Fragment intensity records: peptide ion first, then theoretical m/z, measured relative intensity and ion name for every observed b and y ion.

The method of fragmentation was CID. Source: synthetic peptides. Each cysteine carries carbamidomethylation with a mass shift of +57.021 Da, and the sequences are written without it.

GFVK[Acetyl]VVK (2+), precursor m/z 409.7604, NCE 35
147.113=16 y1
205.097=38 b2
246.181=11 y2
304.166=29 b3
307.715=44 y5++
345.250=11 y3
381.250=5 y6++
474.271=9 b4
515.355=76 y4
573.340=12 b5
614.424=100 y5
672.408=49 b6

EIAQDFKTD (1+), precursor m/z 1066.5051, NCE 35
363.187=15 y3
442.230=4 b4
510.256=43 y4
557.257=11 b5
625.283=17 y5
704.325=41 b6
753.341=15 y6
824.378=45 y7
832.420=23 b7
933.468=100 b8
937.463=9 y8

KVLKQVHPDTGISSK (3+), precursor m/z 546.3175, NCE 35
228.171=3 b2
234.145=2 y2
321.177=3 y3
341.255=2 b3
402.709=49 y8++
417.271=21 b7++
465.798=2 b8++
469.350=6 b4
471.238=8 y9++
491.282=3 y5
520.772=2 y10++
523.311=9 b9++
584.801=6 y11++
592.330=15 y6
648.849=12 y12++
658.888=8 b12++
696.477=8 b6
702.404=7 b13++
705.391=100 y13++
707.357=9 y7
745.920=18 b14++
754.925=94 y14++
804.410=54 y8
833.536=19 b7
941.469=5 y9
1040.537=3 y10
1168.596=1 y11

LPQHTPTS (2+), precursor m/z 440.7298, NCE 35
207.098=4 y2
211.144=4 b2
304.150=35 y3
337.685=4 b6++
339.203=4 b3
384.188=67 y7++
388.208=100 b7++
405.198=15 y4
476.262=8 b4
542.257=6 y5
577.309=31 b5
670.315=6 y6
767.368=10 y7
775.410=10 b7

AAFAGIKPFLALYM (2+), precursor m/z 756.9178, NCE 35
290.150=1 b3
313.122=34 y2
361.187=3 b4
418.208=4 b5
426.206=7 y3
497.243=3 y4
508.800=1 b10++
531.293=38 b6
544.319=30 b11++
600.861=81 b12++
610.327=2 y5
612.346=2 y11++
659.388=11 b7
682.392=72 b13++
685.881=2 y12++
854.448=13 y7
903.509=4 b9
982.543=13 y8
1016.593=11 b10
1087.630=47 b11
1095.627=2 y9
1152.649=5 y10
1200.714=100 b12
1223.686=2 y11

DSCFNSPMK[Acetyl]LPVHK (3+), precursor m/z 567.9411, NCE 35
203.066=7 b2
240.650=1 y4++
284.172=2 y2
297.192=2 y5++
363.097=14 b3
382.245=2 y6++
447.765=2 y7++
480.293=13 y4
496.292=24 y8++
510.165=8 b4
539.807=26 y9++
555.223=3 b9++
593.377=7 y5
596.829=45 y10++
624.208=4 b5
670.363=99 y11++
709.826=1 b12++
711.240=2 b6
750.379=100 y12++
763.482=3 y6
778.355=4 b13++
991.576=2 y8

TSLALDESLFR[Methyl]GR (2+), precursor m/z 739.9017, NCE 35
232.140=4 y2
302.171=4 b3
373.208=5 b4
375.224=12 y6++
402.257=2 y3
439.746=93 y7++
486.292=2 b5
497.259=8 y8++
549.326=2 y4
553.801=5 y9++
589.320=4 y10++
601.319=8 b6
645.862=10 y11++
652.846=2 b12++
662.410=3 y5
689.378=9 y12++
730.362=100 b7
749.442=11 y6
878.484=22 y7
930.478=1 b9
993.511=4 y8
1106.595=2 y9
1177.632=1 y10
1247.663=7 b11
1304.684=5 b12

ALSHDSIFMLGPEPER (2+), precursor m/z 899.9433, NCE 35
272.160=1 b3
401.214=15 y3
409.219=4 b4
524.246=14 b5
530.257=2 y4
611.278=6 b6
627.310=24 y5
684.331=100 y6
724.362=23 b7
764.367=30 y13++
797.415=36 y7
807.883=28 y14++
812.887=2 b15++
864.425=5 y15++
871.431=20 b8
928.456=31 y8
1002.471=30 b9
1075.524=75 y9
1115.555=70 b10
1172.577=23 b11
1188.608=18 y10
1275.640=39 y11
1390.667=32 y12
1398.672=15 b13
1527.726=1 y13
1614.758=3 y14
1624.768=5 b15